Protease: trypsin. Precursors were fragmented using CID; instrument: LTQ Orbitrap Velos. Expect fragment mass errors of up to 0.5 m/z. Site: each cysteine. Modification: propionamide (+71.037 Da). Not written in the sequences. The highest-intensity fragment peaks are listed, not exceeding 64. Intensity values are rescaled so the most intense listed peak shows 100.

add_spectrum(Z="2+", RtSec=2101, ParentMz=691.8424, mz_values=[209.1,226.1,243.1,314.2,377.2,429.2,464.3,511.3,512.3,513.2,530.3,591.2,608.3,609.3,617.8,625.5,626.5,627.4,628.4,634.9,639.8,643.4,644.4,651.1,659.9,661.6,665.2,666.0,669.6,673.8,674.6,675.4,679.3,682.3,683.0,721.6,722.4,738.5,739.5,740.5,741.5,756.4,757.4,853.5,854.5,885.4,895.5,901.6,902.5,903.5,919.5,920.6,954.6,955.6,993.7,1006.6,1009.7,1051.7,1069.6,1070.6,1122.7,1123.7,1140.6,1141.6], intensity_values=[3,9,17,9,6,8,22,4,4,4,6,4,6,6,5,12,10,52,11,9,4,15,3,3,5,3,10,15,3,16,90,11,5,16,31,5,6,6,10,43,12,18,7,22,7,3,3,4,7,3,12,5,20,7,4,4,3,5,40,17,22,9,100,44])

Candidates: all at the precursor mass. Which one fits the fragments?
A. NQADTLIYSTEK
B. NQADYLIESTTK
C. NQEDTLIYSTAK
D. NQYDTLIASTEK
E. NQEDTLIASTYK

Best fit: A

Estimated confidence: 99%
Identified fragments: 226.1 is b(2)-NH3; 243.1 is b(2); 314.2 is b(3); 377.2 is y(3); 429.2 is b(4); 464.3 is y(4); 512.3 is b(5)-H2O; 530.3 is b(5); 609.3 is y(5)-H2O; 627.4 is y(5); 628.4 is y(5) isotope; 634.9 is y(11) 2+; 643.4 is b(6); 644.4 is b(6) isotope; 683.0 is precursor-H2O 2+; 722.4 is y(6)-H2O; 738.5 is b(7)-H2O; 739.5 is b(7)-NH3; 740.5 is y(6); 741.5 is y(6) isotope; 756.4 is b(7); 757.4 is b(7) isotope; 853.5 is y(7); 854.5 is y(7) isotope; 901.6 is b(8)-H2O; 902.5 is b(8)-NH3; 903.5 is b(8)-NH3 isotope; 919.5 is b(8); 920.6 is b(8) isotope; 954.6 is y(8); 955.6 is y(8) isotope; 1006.6 is b(9); 1051.7 is y(9)-H2O; 1069.6 is y(9); 1070.6 is y(9) isotope; 1122.7 is y(10)-H2O; 1123.7 is y(10)-H2O isotope; 1140.6 is y(10); 1141.6 is y(10) isotope